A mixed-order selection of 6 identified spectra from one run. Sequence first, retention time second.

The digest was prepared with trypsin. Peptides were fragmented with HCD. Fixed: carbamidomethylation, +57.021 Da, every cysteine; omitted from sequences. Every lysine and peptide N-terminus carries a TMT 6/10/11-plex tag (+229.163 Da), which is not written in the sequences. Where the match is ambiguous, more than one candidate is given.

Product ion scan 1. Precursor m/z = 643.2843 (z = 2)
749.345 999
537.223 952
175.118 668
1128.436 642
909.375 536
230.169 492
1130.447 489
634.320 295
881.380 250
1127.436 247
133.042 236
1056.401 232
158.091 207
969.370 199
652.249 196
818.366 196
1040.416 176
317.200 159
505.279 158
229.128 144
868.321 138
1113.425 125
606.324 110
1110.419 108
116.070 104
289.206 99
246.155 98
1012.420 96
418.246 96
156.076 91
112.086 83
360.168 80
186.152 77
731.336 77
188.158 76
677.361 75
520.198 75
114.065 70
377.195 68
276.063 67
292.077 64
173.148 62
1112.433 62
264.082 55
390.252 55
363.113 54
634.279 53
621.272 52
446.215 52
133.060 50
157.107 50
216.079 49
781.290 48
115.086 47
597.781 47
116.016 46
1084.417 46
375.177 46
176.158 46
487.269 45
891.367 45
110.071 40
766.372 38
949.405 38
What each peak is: imm. R-NH3 (112.086), imm. C(cam) (133.042), y1-H2O (157.107), y1-NH3 (158.091), y1 (175.118), y2-NH3 (229.128), cleaved tag (230.169), y2 (246.155), internal-CM-CO (264.082), internal-DC (276.063), a1 (289.206), internal-CM (292.077), b1 (317.200), y3-NH3 (360.168), internal-CMA (363.113), y3 (377.195), a2 (390.252), b2 (418.246), b3-H2O (487.269), b3 (505.279), y4-NH3 (520.198), y4 (537.223), a4 (606.324), precursor-H2O++ (634.279), b4 (634.320), y5 (652.249), b5-H2O (731.336), b5 (749.345), y6 (781.290), y7 (868.321), a6 (881.380), b6-H2O (891.367), b6 (909.375), y8 (969.370), a7 (1012.420), b7 (1040.416)
Candidate: STSEDCMAR (almost certain, 99%)
RT: 9.0 min

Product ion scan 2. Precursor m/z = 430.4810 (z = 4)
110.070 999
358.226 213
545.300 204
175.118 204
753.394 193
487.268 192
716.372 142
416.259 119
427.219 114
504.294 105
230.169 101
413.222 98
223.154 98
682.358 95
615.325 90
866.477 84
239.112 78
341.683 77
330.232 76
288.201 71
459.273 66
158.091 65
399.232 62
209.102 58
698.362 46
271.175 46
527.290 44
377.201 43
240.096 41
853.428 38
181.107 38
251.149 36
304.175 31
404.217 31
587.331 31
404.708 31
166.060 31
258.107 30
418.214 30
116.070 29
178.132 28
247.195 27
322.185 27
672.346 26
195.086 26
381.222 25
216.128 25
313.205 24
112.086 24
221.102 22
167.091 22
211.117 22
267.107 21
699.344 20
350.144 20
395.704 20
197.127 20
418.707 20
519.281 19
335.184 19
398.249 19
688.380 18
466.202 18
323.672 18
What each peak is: imm. H (110.070), imm. R-NH3 (112.086), y1-NH3 (158.091), y1 (175.118), internal-AH-CO (181.107), internal-AH (209.102), internal-TH-CO (211.117), internal-TH-H2O (221.102), internal-HI-CO (223.154), cleaved tag (230.169), internal-TH (239.112), internal-EQ-H2O (240.096), internal-HI (251.149), internal-EQ (258.107), internal-HE (267.107), y2-NH3 (271.175), y2 (288.201), internal-HIA (322.185), a1 (330.232), y8+++ (335.184), y5++ (341.683), b1 (358.226), y6++ (377.201), y3-H2O (398.249), y3-NH3 (399.232), y3 (416.259), b5-H2O++ (418.214), b5-NH3++ (418.707), b5++ (427.219), a2 (459.273), internal-AHEQ (466.202), b2 (487.268), b7++ (519.281), y4-H2O (527.290), y4 (545.300), a3 (587.331), b3 (615.325), y11-H2O++ (672.346), y5 (682.358), a4 (688.380), b4-H2O (698.362), b4-NH3 (699.344), b4 (716.372), y6 (753.394), b5 (853.428), y7 (866.477)
Candidate: QEQTHIAHEQIR (almost certain, 99%)
RT: 9.0 min

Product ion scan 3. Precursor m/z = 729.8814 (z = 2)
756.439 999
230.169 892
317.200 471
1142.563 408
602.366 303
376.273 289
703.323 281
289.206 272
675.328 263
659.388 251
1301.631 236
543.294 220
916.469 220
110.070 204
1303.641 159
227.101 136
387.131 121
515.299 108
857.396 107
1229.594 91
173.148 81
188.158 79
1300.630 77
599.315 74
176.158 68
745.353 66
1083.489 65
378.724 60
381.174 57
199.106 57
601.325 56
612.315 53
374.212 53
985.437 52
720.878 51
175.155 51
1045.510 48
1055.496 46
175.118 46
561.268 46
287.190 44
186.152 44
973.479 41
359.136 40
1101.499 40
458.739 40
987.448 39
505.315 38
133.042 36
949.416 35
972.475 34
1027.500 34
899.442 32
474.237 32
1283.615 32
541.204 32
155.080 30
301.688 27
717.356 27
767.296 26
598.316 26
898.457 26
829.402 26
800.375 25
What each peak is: imm. C(cam) (133.042), internal-PG (155.080), internal-PE-CO (199.106), internal-PE (227.101), cleaved tag (230.169), a1 (289.206), b1 (317.200), y1 (376.273), y5++ (378.724), internal-PGPE (381.174), internal-PEC (387.131), y6++ (458.739), y2 (505.315), a3 (515.299), internal-PECPG (541.204), b3 (543.294), y3 (602.366), y4 (659.388), a4 (675.328), b4 (703.323), precursor-H2O++ (720.878), y5 (756.439), b5 (800.375), a6 (829.402), b6 (857.396), y6-H2O (898.457), y6-NH3 (899.442), y6 (916.469), y7-H2O (1027.500), y7 (1045.510), a8 (1055.496), b8 (1083.489), y8 (1142.563)
Candidate: SPECPGPEK (almost certain, 99%)
RT: 11.4 min

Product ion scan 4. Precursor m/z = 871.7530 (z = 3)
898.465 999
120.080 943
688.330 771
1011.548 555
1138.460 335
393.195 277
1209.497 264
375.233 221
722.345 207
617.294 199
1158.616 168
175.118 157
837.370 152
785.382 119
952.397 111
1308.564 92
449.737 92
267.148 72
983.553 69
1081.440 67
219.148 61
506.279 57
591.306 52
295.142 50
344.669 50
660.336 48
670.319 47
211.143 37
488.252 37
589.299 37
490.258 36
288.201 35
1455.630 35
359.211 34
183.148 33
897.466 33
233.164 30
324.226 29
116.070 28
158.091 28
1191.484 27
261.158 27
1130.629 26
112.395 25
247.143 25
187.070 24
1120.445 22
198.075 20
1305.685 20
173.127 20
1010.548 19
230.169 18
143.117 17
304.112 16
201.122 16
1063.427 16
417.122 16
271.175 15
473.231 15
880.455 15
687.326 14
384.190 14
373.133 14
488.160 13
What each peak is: imm. F (120.080), y1-NH3 (158.091), internal-SL-CO (173.127), y1 (175.118), internal-PL-CO (183.148), internal-GE (187.070), internal-SL (201.122), internal-PL (211.143), internal-FV-CO (219.148), cleaved tag (230.169), internal-LF-CO (233.164), internal-FV (247.143), internal-LF (261.158), internal-FF-CO (267.148), y2-NH3 (271.175), y2 (288.201), internal-FF (295.142), internal-TDS (304.112), internal-PLL (324.226), b1 (359.211), internal-AGED (373.133), y3 (375.233), internal-GEDD (417.122), y4-NH3 (473.231), b2 (488.252), y4 (490.258), a3 (589.299), y5 (591.306), b3 (617.294), a4 (660.336), b4-H2O (670.319), b4 (688.330), y6 (722.345), b5 (785.382), y7 (837.370), b6-H2O (880.455), b6 (898.465), y8 (952.397), a7 (983.553), b7 (1011.548), y9-H2O (1063.427), y9 (1081.440), y10-H2O (1120.445), a8 (1130.629), y10 (1138.460), b8 (1158.616), y11-H2O (1191.484), y11 (1209.497), b9 (1305.685), y12 (1308.564), y13 (1455.630)
Candidate: EEEAPLLFFVAGEDDMTDSLR (almost certain, 99%)
RT: 39.7 min

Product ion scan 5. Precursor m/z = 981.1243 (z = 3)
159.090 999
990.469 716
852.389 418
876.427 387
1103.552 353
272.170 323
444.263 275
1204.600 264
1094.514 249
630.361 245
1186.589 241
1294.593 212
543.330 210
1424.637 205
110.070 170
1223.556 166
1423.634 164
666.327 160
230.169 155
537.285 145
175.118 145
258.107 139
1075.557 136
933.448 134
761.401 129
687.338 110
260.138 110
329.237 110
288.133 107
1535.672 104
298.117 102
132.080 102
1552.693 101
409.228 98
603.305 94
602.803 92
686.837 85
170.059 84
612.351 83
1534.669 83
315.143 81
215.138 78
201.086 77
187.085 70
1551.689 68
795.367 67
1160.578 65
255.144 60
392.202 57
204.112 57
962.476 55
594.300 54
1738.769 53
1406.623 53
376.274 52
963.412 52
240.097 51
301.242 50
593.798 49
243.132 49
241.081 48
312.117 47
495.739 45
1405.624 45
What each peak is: imm. H (110.070), imm. W (159.090), y1 (175.118), internal-EA (201.086), internal-LT (215.138), cleaved tag (230.169), internal-QE-H2O (240.097), internal-EL (243.132), y2-NH3 (255.144), internal-QE (258.107), internal-TW-CO (260.138), y2 (272.170), internal-TW (288.133), a1 (301.242), internal-WQ (315.143), b1 (329.237), y3-NH3 (392.202), y3 (409.228), b2 (444.263), y4 (537.285), b3 (543.330), b4-H2O (612.351), b4 (630.361), y5 (666.327), b5 (761.401), y6 (795.367), y7 (852.389), b6 (876.427), b7 (933.448), a8 (962.476), y8-H2O (963.412), b8 (990.469), a9 (1075.557), y9 (1094.514), b9 (1103.552), b10-H2O (1186.589), b10 (1204.600), y10 (1223.556), y11 (1294.593), y12-H2O (1405.624), y12-H2O isotope (1406.623), y12 (1423.634), y12 isotope (1424.637), y13-NH3 (1534.669), y13-NH3 isotope (1535.672), y13 (1551.689), y13 isotope (1552.693)
Candidate: VDVSMDGGLTWQEAELEGEEQHPR (almost certain, 99%)
RT: 35.1 min

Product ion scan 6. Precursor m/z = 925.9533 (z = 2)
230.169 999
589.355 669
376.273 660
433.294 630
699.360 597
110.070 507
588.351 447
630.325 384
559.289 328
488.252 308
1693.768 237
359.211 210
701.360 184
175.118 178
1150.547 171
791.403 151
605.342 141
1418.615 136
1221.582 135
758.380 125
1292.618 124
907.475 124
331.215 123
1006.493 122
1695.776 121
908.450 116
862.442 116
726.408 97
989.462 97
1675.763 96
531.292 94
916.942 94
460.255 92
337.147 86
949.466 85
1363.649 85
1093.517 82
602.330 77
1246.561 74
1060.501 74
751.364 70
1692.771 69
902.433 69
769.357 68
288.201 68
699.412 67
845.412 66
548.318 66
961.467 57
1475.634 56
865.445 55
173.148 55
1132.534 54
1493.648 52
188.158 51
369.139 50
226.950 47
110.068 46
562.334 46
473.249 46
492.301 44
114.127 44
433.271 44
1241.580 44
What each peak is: cleaved tag (230.169), a1 (331.215), b1 (359.211), y1 (376.273), y2 (433.294), a2 (460.255), b2 (488.252), a3 (531.292), y3 (548.318), b3 (559.289), a4 (602.330), y4 (605.342), b4 (630.325), b5 (701.360), b6 (758.380), y6 (791.403), b7 (845.412), y7 (862.442), b8 (902.433), precursor-H2O++ (916.942), y8 (949.466), a9 (961.467), b9 (989.462), y9 (1006.493), b10 (1060.501), y10 (1093.517), y11-H2O (1132.534), y11 (1150.547), y12 (1221.582), b12 (1246.561), y13 (1292.618), y14 (1363.649), b14 (1418.615), b15 (1475.634)
Candidate: EEAAAGSGSAGEGDGK (almost certain, 99%)
RT: 10.0 min